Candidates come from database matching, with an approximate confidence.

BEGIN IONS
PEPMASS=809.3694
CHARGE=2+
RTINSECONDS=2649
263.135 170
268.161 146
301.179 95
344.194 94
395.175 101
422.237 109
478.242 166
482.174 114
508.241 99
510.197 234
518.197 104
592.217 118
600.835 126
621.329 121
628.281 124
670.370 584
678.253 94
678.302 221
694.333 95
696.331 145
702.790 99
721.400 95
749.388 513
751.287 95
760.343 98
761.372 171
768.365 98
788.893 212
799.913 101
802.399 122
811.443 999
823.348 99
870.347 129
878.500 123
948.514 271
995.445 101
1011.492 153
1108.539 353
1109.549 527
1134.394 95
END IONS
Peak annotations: 478.242 y4, 749.388 y7, 1011.492 y9, 1108.539 y10, 678.302 y12(2+), 263.135 b2, 510.197 b4
Likeliest peptide: VYSC(cam)PFDGTITETK
ID confidence: high, 85%
Other contenders: none in contention
Modifications: carbamidomethylation on C4
Calculated mass: 1616.7392 Da
Mass error: -9.3 ppm
Intensity explained: 24%
Backbone bonds with an ion: 5 of 13
Stretches of unproven order: V1-Y2, S3-C4, F6-D7, G8-I10, T11-K14

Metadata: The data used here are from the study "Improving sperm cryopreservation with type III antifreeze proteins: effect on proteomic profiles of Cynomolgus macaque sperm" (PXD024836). Recorded for this sample: organism: Macaca fascicularis; material: sperm. Proteolysis: trypsin. Spectra from timsTOF Pro.